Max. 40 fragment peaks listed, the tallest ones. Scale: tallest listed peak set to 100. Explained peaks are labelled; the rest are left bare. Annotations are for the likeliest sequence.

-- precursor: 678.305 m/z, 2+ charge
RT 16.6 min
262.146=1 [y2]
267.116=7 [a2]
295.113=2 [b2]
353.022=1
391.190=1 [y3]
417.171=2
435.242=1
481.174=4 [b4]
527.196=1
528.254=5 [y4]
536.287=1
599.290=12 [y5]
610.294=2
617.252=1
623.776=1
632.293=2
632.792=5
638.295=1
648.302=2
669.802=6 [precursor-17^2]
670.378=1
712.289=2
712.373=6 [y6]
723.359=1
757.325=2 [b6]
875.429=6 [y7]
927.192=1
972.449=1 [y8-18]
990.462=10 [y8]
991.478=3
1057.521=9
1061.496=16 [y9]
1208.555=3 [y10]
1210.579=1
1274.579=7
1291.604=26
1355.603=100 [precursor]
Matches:
1. M[Oxidation]FADYLAHESR: confident, 99%
PTMs: oxidation on M1 | Elemental formula: C59H86N16O19S | Calculated mass: 1354.5976 Da | Matched intensity: 71% | Cleavages seen: 9 of 10 | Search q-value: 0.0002 | Observed mass: 1354.595 Da | Residues the ladder does not order: S10-R11

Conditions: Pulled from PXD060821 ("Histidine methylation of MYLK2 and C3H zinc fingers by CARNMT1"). The study covers Caenorhabditis elegans and Homo sapiens. Recorded for this sample: strain: Flp-In T-REx 293 (HEK293-derived). Protein digestion was performed with trypsin. Mass spectrometer: timsTOF Pro.